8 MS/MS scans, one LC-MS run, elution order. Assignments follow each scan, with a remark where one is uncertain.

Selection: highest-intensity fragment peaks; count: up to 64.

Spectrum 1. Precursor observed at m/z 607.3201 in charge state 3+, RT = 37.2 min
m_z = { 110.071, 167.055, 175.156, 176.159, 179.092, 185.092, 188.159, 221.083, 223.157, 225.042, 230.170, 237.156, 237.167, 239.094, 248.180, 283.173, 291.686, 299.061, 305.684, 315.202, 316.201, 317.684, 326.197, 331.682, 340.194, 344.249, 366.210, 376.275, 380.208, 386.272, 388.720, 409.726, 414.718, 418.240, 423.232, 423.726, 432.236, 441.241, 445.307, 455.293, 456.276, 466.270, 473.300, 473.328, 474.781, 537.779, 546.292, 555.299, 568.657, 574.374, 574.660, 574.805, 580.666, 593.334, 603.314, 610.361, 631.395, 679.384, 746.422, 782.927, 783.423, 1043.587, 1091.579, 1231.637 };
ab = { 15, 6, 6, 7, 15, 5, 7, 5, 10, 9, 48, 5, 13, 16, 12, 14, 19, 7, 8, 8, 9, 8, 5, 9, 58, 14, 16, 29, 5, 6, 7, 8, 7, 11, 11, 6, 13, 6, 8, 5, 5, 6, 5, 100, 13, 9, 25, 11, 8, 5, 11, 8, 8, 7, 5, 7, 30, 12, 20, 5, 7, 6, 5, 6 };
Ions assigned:
- y1 +K[+229.1629], 376.275
- y2 +P, 473.328
- y2++, 237.167
- y3 +T, 574.374
- y4 +G, 631.395
- y4++, 316.201
- y5 +D, 746.422
- y8 +PSI, 1043.587
- b1 +[+229.1629]-R, 386.272
- b2 +S, 473.300
- b2++, 237.156
- b3 +H, 610.361
- b3++, 305.684
- b2-H2O, 455.293
- b2-NH3, 456.276
- b3-NH3, 593.334
- b4-H3PO4, 679.384
- b4-H3PO4++, 340.194
- b5-H3PO4++, 388.720
- b6-H3PO4++, 432.236
- b8-H3PO4, 1091.579
- b8-H3PO4++, 546.292
- b9-H3PO4++, 574.805
- a2, 445.307
- precursor-H3PO4+++, 574.660
- int. PS, 185.092
- imm(H), 110.071
- cleaved tag, 230.170
Sequences that fit: {"[+229.1629]-RSHS[+79.9663]PSIDGTPK[+229.1629]": 0.99}
Mods: a TMT 6/10/11-plex tag on the N-terminus, phosphorylation on S4 and a TMT 6/10/11-plex tag on K12 | Molecular formula: C69[13C]8H129N20[15N]2O26P | Theoretical neutral mass: 1818.9395 Da

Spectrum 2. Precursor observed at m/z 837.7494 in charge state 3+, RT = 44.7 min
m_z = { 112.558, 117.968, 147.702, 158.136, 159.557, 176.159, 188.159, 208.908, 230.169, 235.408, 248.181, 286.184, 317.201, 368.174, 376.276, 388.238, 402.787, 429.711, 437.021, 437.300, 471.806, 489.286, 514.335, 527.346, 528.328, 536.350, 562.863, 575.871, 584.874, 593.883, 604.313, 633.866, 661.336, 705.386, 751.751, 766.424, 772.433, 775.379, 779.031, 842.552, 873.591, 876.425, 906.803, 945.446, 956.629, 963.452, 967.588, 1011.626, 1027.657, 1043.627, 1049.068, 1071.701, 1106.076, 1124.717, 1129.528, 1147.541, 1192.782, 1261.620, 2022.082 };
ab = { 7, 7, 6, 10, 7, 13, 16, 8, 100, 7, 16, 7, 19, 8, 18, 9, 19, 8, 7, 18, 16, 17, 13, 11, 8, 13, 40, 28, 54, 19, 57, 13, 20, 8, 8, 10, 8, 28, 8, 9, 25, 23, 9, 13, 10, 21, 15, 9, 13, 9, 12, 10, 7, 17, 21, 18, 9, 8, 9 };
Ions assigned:
- y1 +K[+229.1629], 376.276
- y3++ +AK[+229.1629], 402.787
- y7++, 633.866
- b1 +[+229.1629]-S, 317.201
- b2 +A, 388.238
- b3 +T, 489.286
- b4 +D, 604.313
- b5 +G, 661.336
- b6 +N, 775.379
- b7 +T, 876.425
- b8 +S, 963.452
- y4-H3PO4, 873.591
- y4-H3PO4++, 437.300
- y6-H3PO4, 1071.701
- y6-H3PO4++, 536.350
- y7-H3PO4++, 584.874
- b8-H2O, 945.446
- b10-H3PO4, 1147.541
- cleaved tag, 230.169
Sequences that fit: {"[+229.1629]-SATDGNTSTT[+79.9663]PPTS[+79.9663]AK[+229.1629]K[+229.1629]": 0.90}
Mods: a TMT 6/10/11-plex tag on the N-terminus, phosphorylation on T10, phosphorylation on S14, a TMT 6/10/11-plex tag on K16 and a TMT 6/10/11-plex tag on K17 | Molecular formula: C91[13C]12H176N23[15N]3O41P2 | Theoretical neutral mass: 2510.2275 Da

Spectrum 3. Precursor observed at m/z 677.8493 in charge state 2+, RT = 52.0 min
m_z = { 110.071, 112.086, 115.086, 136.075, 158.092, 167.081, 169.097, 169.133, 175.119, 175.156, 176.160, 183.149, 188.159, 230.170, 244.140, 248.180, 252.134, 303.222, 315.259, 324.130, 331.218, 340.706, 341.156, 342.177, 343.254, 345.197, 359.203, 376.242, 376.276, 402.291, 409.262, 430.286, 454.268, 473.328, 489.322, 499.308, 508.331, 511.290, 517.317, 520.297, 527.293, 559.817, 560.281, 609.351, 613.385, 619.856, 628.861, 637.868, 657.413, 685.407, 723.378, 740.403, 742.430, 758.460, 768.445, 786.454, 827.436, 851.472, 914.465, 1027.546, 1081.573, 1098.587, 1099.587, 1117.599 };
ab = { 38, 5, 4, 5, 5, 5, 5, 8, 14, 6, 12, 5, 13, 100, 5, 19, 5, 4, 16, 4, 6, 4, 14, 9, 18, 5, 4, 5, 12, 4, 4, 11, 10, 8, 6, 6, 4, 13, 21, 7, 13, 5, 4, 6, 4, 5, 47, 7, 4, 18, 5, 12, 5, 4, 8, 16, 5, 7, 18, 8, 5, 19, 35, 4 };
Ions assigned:
- y1 +R, 175.119
- b1 +[+229.1629]-L, 343.254
- b2 +S, 430.286
- b3 +S, 517.317
- b5 +PA, 685.407
- b6 +T, 786.454
- y1-NH3, 158.092
- y2-H3PO4, 244.140
- y7-H3PO4, 740.403
- y8-H3PO4, 827.436
- y9-H3PO4, 914.465
- b3-H2O, 499.308
- b6-H2O, 768.445
- a1, 315.259
- a2, 402.291
- a3, 489.322
- a5, 657.413
- a6, 758.460
- precursor-H3PO4++, 628.861
- imm(R-NH3), 112.086
- cleaved tag, 230.170
Sequences that fit: {"[+229.1629]-LSSPATLNS[+79.9663]R": 0.99}
Mods: a TMT 6/10/11-plex tag on the N-terminus and phosphorylation on S9 | Molecular formula: C51[13C]4H97N15[15N]O21P | Theoretical neutral mass: 1353.6856 Da | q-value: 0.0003

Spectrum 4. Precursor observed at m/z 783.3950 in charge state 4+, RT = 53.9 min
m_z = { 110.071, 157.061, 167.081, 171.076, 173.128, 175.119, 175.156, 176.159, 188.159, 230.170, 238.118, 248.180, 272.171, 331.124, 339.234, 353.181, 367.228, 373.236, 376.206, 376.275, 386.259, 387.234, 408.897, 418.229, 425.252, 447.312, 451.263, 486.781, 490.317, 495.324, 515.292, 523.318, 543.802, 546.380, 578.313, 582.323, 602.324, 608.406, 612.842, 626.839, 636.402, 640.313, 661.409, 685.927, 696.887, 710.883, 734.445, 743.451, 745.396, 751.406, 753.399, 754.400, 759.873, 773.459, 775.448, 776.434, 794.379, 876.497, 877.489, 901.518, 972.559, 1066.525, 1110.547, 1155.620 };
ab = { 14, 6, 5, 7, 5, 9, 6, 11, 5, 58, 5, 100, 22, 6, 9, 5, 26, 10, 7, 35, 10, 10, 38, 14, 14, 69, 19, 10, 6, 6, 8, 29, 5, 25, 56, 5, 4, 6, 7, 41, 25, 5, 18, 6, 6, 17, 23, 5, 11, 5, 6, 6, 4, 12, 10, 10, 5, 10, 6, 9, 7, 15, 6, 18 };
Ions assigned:
- y1 +K[+229.1629], 376.275
- y2 +A, 447.312
- y3 +V, 546.380
- y4 +D, 661.409
- y5 +N, 775.448
- y6 +T, 876.497
- y9++ +SSL, 582.323
- b2 +[+229.1629]-GV, 386.259
- b3 +H, 523.318
- b4 +I, 636.402
- b5 +H, 773.459
- b5++, 387.234
- b6 +Q, 901.518
- b6++, 451.263
- b7 +A, 972.559
- b7++, 486.781
- b8++ +G, 515.292
- b9++ +G, 543.802
- b13++, 759.873
- y21-H3PO4++, 1066.525
- b10-H3PO4, 1155.620
- b10-H3PO4++, 578.313
- b11-H3PO4++, 626.839
- b13-H3PO4++, 710.883
- b14-H3PO4++, 754.400
- b14-H2O++, 794.379
- a3, 495.324
- a4, 608.406
- int. TND, 331.124
- int. PPAS, 353.181
- imm(H), 110.071
- cleaved tag, 230.170
Sequences that fit: {"[+229.1629]-GVHIHQAGGS[+79.9663]PPASSTSSSSLTNDVAK[+229.1629]": 0.99}
Mods: a TMT 6/10/11-plex tag on the N-terminus, phosphorylation on S10 and a TMT 6/10/11-plex tag on K27 | Molecular formula: C123[13C]8H215N36[15N]2O48P | Theoretical neutral mass: 3129.5498 Da | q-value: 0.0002

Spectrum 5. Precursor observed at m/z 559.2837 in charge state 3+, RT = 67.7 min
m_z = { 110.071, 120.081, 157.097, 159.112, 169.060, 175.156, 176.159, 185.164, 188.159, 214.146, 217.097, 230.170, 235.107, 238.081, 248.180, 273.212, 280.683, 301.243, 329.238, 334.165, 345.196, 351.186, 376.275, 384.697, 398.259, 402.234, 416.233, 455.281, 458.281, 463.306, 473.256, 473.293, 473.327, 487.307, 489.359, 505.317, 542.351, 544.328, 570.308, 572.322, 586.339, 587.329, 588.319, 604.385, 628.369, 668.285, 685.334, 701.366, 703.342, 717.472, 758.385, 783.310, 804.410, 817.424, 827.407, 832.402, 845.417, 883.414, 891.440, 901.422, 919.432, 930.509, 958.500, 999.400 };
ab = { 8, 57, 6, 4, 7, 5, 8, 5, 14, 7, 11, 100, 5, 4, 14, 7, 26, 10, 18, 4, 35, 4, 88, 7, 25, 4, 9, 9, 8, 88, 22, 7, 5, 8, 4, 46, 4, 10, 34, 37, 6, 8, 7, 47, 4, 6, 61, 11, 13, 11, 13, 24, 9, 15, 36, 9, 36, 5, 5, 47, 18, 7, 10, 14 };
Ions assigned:
- y1 +K[+229.1629], 376.275
- y2 +S, 463.306
- y3++ +P, 280.683
- b1 +[+229.1629]-V, 329.238
- b4 +S[+79.9663]GD, 668.285
- b5 +D, 783.310
- y3-H2O, 542.351
- b2-H3PO4, 398.259
- b3-H3PO4, 455.281
- b4-H3PO4, 570.308
- b5-H3PO4, 685.334
- b6-H3PO4, 832.402
- b7-H3PO4, 919.432
- b7-H2O, 999.400
- a1, 301.243
- int. FS-H2O, 217.097
- int. FS, 235.107
- imm(F), 120.081
- cleaved tag, 230.170
Sequences that fit: {"[+229.1629]-VS[+79.9663]GDDFSVPSK[+229.1629]": 0.99}
Mods: a TMT 6/10/11-plex tag on the N-terminus, phosphorylation on S2 and a TMT 6/10/11-plex tag on K11 | Molecular formula: C65[13C]8H117N14[15N]2O26P | Theoretical neutral mass: 1674.8272 Da

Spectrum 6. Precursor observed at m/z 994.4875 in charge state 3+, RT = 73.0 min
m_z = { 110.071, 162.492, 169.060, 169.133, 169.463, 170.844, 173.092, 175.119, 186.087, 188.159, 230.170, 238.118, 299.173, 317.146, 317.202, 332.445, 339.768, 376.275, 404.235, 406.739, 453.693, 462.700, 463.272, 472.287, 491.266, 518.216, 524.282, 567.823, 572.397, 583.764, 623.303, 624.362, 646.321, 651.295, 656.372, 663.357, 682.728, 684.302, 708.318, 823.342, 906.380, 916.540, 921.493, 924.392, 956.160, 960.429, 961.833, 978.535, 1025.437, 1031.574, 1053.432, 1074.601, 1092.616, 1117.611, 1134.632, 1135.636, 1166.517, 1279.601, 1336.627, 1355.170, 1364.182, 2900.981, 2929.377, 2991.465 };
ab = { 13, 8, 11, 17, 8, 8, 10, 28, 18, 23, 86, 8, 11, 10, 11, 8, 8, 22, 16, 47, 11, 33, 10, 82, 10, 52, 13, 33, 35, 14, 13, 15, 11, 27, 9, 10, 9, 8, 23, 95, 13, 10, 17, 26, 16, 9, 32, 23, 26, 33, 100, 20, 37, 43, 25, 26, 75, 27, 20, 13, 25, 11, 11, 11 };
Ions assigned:
- y1 +R, 175.119
- y4 +PLS, 472.287
- y7++ +PSR, 406.739
- b1 +[+229.1629]-S, 317.202
- b2 +S, 404.235
- b3 +S, 491.266
- b4 +C[+57.0215], 651.295
- b5 +G, 708.318
- b6 +D, 823.342
- b7 +T, 924.392
- b8 +E, 1053.432
- b9 +L, 1166.517
- b10 +L, 1279.601
- b11 +G, 1336.627
- y11-H3PO4, 1134.632
- y11-H3PO4++, 567.823
- y12-H3PO4++, 624.362
- b7-H2O, 906.380
- a3, 463.272
- a4, 623.303
- a8, 1025.437
- precursor-H3PO4+++, 961.833
- int. AT, 173.092
- int. GQ, 186.087
- int. LGQ, 299.173
- cleaved tag, 230.170
- y11-H3PO4 isotope, 1135.636
Sequences that fit: {"[+229.1629]-SSSC[+57.0215]GDTELLGQATLPVGS[+79.9663]PSRPLSR": 0.95}
Mods: a TMT 6/10/11-plex tag on the N-terminus, carbamidomethylation on C4 and phosphorylation on S19 | Molecular formula: C118[13C]4H207N35[15N]O46PS | Theoretical neutral mass: 2980.4528 Da

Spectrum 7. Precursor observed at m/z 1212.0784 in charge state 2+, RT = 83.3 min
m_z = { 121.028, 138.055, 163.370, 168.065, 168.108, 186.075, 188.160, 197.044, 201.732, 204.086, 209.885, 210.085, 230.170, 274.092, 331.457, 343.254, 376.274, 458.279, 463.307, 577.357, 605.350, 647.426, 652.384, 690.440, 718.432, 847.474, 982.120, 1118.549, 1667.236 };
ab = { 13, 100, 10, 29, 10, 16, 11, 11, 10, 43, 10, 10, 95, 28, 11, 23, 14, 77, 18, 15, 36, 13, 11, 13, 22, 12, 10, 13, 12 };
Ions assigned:
- y1 +K[+229.1629], 376.274
- y2 +S, 463.307
- y4 +AL, 647.426
- b1 +[+229.1629]-L, 343.254
- b2 +D, 458.279
- b3 +F, 605.350
- b4 +I, 718.432
- b5 +E, 847.474
- b8-H3PO4, 1118.549
- a3, 577.357
- a4, 690.440
- cleaved tag, 230.170
Sequences that fit: {"[+229.1629]-LDFIESDS[+79.9663]PC[+57.0215]SSEALSK[+229.1629]": 0.55, "[+229.1629]-LDFIES[+79.9663]DSPC[+57.0215]SSEALSK[+229.1629]": 0.25, "[+229.1629]-LDFIESDSPC[+57.0215]SS[+79.9663]EALSK[+229.1629]": 0.05, "[+229.1629]-LDFIESDSPC[+57.0215]S[+79.9663]SEALSK[+229.1629]": 0.05}

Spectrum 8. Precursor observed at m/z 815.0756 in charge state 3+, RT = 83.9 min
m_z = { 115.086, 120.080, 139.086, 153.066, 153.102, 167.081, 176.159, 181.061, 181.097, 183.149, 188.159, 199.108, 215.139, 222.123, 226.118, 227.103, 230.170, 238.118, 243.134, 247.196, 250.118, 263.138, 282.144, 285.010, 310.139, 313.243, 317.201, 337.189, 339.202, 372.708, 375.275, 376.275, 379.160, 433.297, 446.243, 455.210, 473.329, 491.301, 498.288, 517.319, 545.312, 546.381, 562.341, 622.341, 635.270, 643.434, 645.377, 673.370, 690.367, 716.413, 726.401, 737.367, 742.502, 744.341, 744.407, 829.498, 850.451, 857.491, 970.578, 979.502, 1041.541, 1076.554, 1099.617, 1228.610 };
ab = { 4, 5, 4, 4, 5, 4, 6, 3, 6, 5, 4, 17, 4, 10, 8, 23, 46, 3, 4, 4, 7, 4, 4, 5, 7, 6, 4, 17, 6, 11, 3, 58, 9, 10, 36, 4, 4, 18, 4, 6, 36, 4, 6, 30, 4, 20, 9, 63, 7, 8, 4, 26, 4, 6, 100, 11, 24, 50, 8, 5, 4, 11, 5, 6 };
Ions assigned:
- y1 +K[+229.1629], 376.275
- y2 +D, 491.301
- y3 +M, 622.341
- y4 +D, 737.367
- y5 +L, 850.451
- y6 +E, 979.502
- y7 +P, 1076.554
- b1 +[+229.1629]-S, 317.201
- b2 +E, 446.243
- b3 +V, 545.312
- b4 +Q, 673.370
- b5 +A, 744.407
- b6 +I, 857.491
- b7 +I, 970.578
- b8 +E, 1099.617
- b5-H2O, 726.401
- a3, 517.319
- a4, 645.377
- a5, 716.413
- a6, 829.498
- int. PE-CO, 199.108
- int. IE-CO, 215.139
- int. PE, 227.103
- int. IE, 243.134
- int. PELD, 455.210
- cleaved tag, 230.170
Sequences that fit: {"[+229.1629]-SEVQAIIEST[+79.9663]PELDMDK[+229.1629]": 0.60, "[+229.1629]-SEVQAIIES[+79.9663]TPELDMDK[+229.1629]": 0.35}

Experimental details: Source species: Homo sapiens. Recorded for this sample: material: biliary tract cancer cells; strain: KKU-100; time: 30 min; extract: Fe(III)-IMAC phosphopeptide enrichment. Protease for the digest: trypsin. Which instrument? Q Exactive.